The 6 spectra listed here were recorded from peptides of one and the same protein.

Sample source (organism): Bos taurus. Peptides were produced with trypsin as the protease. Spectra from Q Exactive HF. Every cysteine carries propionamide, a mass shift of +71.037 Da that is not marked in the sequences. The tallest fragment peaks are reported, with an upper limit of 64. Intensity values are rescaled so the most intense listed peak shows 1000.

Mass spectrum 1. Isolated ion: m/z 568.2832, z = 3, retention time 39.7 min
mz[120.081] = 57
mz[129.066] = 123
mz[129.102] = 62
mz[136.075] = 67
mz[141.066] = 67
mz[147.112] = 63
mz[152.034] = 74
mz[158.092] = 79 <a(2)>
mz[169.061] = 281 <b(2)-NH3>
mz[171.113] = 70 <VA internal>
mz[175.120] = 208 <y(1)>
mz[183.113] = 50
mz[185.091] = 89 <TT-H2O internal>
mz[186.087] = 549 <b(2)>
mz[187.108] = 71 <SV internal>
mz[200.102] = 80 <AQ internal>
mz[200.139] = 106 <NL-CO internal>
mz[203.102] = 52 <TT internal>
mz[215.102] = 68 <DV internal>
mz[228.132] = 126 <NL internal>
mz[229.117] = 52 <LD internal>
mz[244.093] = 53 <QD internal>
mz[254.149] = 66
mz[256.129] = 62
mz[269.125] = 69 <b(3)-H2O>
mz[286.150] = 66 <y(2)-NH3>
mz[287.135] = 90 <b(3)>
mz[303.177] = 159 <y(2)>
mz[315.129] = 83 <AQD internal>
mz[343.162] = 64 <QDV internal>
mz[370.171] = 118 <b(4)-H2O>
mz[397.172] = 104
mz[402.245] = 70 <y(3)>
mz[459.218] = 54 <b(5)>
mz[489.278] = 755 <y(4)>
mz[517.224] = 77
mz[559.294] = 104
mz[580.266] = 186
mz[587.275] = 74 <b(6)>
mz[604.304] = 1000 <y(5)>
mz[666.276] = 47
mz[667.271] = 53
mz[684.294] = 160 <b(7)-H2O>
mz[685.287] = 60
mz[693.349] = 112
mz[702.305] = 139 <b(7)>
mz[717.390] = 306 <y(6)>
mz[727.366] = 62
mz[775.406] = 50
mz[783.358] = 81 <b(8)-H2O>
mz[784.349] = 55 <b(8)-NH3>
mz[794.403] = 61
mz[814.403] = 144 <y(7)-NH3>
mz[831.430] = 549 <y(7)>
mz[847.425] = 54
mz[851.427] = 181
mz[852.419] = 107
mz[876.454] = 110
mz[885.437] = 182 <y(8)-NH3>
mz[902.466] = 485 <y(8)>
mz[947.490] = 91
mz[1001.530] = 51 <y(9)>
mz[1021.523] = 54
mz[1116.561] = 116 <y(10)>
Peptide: GQTTAQDVANLDSVQR
Confidence: 99%

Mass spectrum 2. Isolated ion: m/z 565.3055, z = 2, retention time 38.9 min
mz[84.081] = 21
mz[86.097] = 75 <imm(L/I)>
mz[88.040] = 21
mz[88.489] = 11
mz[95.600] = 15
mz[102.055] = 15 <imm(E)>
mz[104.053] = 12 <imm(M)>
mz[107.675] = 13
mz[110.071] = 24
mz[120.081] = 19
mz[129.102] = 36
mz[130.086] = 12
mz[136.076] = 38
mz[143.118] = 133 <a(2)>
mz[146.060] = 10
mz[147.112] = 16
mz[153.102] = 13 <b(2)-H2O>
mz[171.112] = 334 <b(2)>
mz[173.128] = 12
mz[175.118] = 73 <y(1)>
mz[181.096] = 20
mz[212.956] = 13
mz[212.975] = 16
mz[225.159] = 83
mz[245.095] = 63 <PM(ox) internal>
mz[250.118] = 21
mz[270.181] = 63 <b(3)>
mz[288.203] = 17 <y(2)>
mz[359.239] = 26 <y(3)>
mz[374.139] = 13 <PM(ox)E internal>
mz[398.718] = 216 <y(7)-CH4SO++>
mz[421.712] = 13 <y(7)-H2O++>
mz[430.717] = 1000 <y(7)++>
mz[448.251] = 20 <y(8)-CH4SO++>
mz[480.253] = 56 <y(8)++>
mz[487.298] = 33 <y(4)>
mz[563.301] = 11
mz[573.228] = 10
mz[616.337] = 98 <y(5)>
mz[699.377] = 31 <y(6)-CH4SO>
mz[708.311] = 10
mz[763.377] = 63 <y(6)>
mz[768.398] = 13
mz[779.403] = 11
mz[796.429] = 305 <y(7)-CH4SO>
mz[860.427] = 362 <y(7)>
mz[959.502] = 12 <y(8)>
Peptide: GLVPM(ox)EQAIR
Confidence: 99%

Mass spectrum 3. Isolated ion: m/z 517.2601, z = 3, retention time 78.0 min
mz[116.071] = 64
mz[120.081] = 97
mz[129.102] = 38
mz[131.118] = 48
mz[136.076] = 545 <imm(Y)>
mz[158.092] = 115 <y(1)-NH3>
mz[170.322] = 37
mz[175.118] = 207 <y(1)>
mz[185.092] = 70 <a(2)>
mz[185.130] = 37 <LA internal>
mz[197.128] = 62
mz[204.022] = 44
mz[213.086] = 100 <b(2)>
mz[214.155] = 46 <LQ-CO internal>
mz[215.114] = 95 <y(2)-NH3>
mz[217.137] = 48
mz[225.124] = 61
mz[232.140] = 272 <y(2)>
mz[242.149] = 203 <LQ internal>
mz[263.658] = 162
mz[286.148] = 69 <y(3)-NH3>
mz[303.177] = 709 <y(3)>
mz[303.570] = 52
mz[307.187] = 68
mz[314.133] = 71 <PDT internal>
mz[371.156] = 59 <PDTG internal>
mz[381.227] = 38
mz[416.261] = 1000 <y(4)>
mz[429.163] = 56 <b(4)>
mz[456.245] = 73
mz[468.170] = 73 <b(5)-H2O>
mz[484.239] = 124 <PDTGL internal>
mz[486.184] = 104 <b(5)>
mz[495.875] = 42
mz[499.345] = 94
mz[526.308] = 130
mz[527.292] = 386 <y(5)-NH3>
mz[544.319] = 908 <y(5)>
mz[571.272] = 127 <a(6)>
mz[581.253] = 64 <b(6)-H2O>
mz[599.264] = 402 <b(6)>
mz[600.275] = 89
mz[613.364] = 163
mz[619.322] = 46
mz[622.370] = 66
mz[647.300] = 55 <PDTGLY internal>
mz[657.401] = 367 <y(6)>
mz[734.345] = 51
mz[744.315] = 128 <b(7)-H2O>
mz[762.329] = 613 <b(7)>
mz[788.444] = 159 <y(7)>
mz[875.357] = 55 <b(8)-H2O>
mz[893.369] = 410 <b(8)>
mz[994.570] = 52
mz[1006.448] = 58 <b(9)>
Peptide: DPDTGLYMLQLAGR
Confidence: 99%

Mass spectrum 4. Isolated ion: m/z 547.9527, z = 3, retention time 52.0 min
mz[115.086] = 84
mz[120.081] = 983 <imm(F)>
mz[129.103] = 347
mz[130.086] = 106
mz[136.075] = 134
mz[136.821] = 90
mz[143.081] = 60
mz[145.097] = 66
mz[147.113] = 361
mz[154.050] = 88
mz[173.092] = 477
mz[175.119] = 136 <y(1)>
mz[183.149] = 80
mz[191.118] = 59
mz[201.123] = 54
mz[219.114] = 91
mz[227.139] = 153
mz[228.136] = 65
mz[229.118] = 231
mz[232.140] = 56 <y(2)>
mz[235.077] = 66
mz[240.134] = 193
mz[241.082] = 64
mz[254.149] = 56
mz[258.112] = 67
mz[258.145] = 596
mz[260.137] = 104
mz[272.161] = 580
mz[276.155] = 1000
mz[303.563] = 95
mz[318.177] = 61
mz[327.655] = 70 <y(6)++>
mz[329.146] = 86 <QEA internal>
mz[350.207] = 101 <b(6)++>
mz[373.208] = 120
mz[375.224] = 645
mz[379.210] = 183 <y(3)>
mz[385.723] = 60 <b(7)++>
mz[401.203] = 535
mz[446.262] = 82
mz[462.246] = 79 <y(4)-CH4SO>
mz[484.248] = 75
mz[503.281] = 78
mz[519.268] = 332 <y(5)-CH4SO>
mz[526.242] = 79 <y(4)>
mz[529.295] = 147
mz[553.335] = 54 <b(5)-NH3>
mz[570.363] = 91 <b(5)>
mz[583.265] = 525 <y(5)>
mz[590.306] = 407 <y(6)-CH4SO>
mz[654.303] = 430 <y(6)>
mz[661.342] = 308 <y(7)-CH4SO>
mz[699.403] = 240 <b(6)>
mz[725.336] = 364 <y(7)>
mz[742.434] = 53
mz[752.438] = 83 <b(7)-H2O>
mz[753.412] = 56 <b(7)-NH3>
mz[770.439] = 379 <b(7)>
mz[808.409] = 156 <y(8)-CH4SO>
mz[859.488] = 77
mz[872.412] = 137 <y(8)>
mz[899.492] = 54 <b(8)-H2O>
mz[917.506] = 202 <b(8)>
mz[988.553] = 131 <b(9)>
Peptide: KLTVQEAFAAGM(ox)FGR
Confidence: 99%

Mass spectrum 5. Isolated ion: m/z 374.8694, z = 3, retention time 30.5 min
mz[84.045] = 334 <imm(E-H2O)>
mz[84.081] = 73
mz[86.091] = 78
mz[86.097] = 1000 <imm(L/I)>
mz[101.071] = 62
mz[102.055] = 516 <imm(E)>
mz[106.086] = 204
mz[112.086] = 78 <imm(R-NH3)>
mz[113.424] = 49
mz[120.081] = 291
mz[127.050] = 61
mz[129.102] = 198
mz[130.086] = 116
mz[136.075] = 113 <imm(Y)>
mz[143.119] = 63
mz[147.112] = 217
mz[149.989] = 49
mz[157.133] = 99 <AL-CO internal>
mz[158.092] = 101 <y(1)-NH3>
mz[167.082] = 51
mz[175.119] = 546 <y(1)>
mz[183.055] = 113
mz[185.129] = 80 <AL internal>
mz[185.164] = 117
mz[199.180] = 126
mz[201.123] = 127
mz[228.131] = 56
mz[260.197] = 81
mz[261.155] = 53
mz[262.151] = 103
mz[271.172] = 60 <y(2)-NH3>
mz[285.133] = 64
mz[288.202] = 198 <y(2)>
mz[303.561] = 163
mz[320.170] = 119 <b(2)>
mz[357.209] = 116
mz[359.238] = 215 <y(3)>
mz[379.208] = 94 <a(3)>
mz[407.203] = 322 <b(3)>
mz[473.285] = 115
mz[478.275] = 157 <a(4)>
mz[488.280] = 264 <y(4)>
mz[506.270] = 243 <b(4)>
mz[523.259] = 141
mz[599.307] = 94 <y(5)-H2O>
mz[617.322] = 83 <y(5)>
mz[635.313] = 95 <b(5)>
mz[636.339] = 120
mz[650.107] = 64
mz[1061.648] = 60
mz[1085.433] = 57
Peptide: RYSVEEALR
Confidence: 99%

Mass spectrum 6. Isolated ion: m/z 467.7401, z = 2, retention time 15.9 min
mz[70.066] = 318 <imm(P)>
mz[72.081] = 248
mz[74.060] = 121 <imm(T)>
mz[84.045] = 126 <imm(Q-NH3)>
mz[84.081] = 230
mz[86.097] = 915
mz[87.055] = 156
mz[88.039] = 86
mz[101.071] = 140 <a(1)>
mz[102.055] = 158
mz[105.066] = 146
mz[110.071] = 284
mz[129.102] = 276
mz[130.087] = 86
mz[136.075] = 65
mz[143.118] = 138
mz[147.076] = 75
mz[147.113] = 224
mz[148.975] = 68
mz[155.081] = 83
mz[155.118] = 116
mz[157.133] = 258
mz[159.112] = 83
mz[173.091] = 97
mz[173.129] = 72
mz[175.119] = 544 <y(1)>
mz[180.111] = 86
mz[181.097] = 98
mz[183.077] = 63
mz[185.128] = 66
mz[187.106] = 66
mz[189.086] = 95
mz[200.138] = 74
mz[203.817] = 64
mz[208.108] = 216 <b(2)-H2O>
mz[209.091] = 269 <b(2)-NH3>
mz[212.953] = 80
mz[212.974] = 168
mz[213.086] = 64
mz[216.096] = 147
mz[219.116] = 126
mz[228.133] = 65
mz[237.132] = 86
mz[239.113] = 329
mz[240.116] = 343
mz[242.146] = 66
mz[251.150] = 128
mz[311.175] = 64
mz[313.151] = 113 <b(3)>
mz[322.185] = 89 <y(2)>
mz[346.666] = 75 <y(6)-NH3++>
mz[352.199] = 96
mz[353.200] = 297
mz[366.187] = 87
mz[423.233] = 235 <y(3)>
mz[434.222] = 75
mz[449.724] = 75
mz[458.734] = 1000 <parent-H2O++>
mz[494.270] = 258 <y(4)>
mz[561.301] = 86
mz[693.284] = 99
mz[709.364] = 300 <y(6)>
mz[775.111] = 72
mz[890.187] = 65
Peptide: QPSQATFR
Confidence: 99%

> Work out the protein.
Epiplakin 1 (EPPK1, A0A3Q1LMV9).